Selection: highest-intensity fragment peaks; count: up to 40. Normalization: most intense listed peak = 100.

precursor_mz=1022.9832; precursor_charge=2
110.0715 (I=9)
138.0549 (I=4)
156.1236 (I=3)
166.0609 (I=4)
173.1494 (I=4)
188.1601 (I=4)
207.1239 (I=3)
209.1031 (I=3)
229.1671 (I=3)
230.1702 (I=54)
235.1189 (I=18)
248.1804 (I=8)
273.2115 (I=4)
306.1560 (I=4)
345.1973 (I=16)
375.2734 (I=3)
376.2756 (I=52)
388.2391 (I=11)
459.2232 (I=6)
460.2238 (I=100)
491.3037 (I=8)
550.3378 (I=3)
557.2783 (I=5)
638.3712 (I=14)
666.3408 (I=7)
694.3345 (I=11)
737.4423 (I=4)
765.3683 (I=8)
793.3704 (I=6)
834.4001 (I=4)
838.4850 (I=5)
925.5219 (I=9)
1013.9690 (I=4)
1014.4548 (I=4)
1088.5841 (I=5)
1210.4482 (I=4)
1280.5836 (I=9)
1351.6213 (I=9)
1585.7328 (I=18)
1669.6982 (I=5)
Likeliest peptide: [+229.1629]-DDQ[+0.9840]HAC[+57.0215]YSTVFDK[+229.1629]
P(correct): 95%
Alternative assignments: n/a
Elemental formula: C83[13C]8H135N19[15N]2O30S
Theoretical neutral mass: 2043.9614 Da
Precursor mass error: -4.6 ppm
Explained intensity: 68%
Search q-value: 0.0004
Protein: Albumin (ALB, B0JYQ0)
Residues: 387-399
Measured neutral mass: 2043.952 Da
Peak assignments:
110.0715 (I=9) <Imm-H>
138.0549 (I=4) <?>
156.1236 (I=3) <?>
166.0609 (I=4) <?>
173.1494 (I=4) <?>
188.1601 (I=4) <?>
207.1239 (I=3) <?>
209.1031 (I=3) <HA internal>
229.1671 (I=3) <?>
230.1702 (I=54) <tag ion>
235.1189 (I=18) <?>
248.1804 (I=8) <?>
273.2115 (I=4) <?>
306.1560 (I=4) <?>
345.1973 (I=16) <b1>
375.2734 (I=3) <?>
376.2756 (I=52) <y1>
388.2391 (I=11) <?>
459.2232 (I=6) <?>
460.2238 (I=100) <b2>
491.3037 (I=8) <y2>
550.3378 (I=3) <?>
557.2783 (I=5) <?>
638.3712 (I=14) <y3>
666.3408 (I=7) <?>
694.3345 (I=11) <?>
737.4423 (I=4) <y4>
765.3683 (I=8) <?>
793.3704 (I=6) <y11²⁺>
834.4001 (I=4) <?>
838.4850 (I=5) <y5>
925.5219 (I=9) <y6>
1013.9690 (I=4) <?>
1014.4548 (I=4) <?>
1088.5841 (I=5) <y7>
1210.4482 (I=4) <?>
1280.5836 (I=9) <?>
1351.6213 (I=9) <?>
1585.7328 (I=18) <y11>
1669.6982 (I=5) <b12>

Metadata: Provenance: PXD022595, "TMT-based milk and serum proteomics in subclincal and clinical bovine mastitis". organism=Bos taurus. Naturally occurring bovine mastitis was studied by quantifying milk and serum proteome changes in healthy cows, cows with subclinical mastitis and cows with clinical mastitis. Samples from individual cows were TMT sixplex labelled together with a pooled internal standard and analysed by shotgun LC-MS/MS; these runs are the serum sets. Conditions of this sample: material: serum. The proteins underwent trypsin digestion. The peptides were measured on Q Exactive.